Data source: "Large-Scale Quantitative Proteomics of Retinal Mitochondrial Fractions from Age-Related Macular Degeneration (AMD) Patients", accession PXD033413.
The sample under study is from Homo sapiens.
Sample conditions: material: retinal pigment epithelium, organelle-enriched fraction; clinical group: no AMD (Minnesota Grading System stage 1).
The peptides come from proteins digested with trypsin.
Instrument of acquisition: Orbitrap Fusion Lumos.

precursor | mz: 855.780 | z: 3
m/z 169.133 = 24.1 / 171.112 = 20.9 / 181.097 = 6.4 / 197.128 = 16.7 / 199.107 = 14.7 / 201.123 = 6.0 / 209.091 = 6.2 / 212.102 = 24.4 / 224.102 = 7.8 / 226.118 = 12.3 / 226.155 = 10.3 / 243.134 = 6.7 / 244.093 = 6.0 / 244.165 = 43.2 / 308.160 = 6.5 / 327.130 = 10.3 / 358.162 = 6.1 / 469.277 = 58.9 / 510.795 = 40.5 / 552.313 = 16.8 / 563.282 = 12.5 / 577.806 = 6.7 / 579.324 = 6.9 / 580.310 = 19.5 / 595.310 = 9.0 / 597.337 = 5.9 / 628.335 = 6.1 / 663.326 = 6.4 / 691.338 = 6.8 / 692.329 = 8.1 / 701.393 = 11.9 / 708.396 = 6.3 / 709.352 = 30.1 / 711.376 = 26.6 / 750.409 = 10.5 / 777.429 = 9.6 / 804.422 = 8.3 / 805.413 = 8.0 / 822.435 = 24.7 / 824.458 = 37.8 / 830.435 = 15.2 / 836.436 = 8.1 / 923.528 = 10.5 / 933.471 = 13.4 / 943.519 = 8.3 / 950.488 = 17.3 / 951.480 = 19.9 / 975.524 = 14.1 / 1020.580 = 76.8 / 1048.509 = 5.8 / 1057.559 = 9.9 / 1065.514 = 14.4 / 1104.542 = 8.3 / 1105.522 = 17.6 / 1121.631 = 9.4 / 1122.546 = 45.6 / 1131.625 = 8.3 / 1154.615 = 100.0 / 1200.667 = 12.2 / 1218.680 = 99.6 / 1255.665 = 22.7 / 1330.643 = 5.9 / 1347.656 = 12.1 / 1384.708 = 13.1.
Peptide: NPGPTLELQDGPGAPTPVLNQPGAPK, 99%
PTMs: none
Matched intensity: 73%
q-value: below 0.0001
Protein match: Ubiquitin carboxyl-terminal hydrolase 30 (USP30, Q70CQ3)
Residues: 373-398
Species: Homo sapiens
Precursor neutral mass: 2564.318 Da
Residues whose order the peaks leave open: N1-P2, G3-L6, P12-A14, P22-A24, P25-K26
Fragment matches:
169.133	PV-CO internal
171.112	PT-CO internal
181.097	PT-H2O internal
197.128	PV internal
199.107	PT internal
212.102	b2
226.118	QP internal
226.155	y2-H2O
243.134	LE internal
244.093	QD internal
244.165	y2
327.130	DGPG internal
469.277	y5
510.795	y10^2
552.313	y11-H2O^2
563.282	b6-NH3
580.310	b6
595.310	PGPTLE internal
597.337	y6
691.338	b7-H2O
692.329	b7-NH3
709.352	b7
711.376	y7
804.422	b8-H2O
805.413	b8-NH3
822.435	b8
824.458	y8
923.528	y9
933.471	b9-NH3
950.488	b9
1020.580	y10
1065.514	b10
1104.542	b11-H2O
1105.522	b11-NH3
1121.631	y11
1122.546	b11
1200.667	y12-H2O
1218.680	y12
1330.643	b14-NH3
1347.656	b14